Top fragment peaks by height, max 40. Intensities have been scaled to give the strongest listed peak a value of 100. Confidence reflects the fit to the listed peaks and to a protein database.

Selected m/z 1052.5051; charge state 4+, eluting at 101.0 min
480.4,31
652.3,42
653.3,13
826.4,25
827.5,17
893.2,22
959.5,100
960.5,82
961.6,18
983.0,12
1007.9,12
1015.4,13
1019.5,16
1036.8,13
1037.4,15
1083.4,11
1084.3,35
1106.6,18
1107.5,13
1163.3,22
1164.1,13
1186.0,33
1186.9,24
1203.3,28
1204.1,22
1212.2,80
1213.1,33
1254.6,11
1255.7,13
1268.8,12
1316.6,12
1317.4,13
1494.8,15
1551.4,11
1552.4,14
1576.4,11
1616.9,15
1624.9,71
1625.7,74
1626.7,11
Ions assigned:
| m/z | ion |
|---|---|
| 652.3 | y5 |
| 959.5 | y8 +PPL |
| 480.4 | y8²⁺ |
| 893.2 | y17²⁺ |
| 826.4 | b7 |
| 1254.6 | b11 |
| 1212.2 | b22²⁺ |
| 1494.8 | b29²⁺ |
| 1551.4 | b30²⁺ +L |
| 1624.9 | b31²⁺ +M(+15.99) |
| 1163.3 | b22-H3PO4²⁺ |
| 1106.6 | y9 or b21-H3PO4²⁺ |
| 653.3 | y5 M+1 |
| 827.5 | b7 M+1 |
Potential peptides:
* SQQQKPEEEAVSSSQS(+79.97)PTATEIPGPLGSGLM(+15.99)PPLPFFNK: 30%
* SQQQKPEEEAVSS(+79.97)SQSPTATEIPGPLGSGLM(+15.99)PPLPFFNK: 10%
* SQQQKPEEEAVSSS(+79.97)QSPTATEIPGPLGSGLM(+15.99)PPLPFFNK: 5%
* SQQQKPEEEAVS(+79.97)SSQSPTATEIPGPLGSGLM(+15.99)PPLPFFNK: 5%
The doubt is over which residue is modified.

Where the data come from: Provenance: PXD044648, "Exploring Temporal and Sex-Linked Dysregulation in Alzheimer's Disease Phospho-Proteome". The analysed material came from Mus musculus. Experimental condition: material: hippocampus; time: 9 months of age; extract: TiO2-enriched phosphopeptides. The proteins were cleaved with trypsin. Setup: LTQ Orbitrap Elite, CID. Fragment m/z values are accurate only to about 0.5.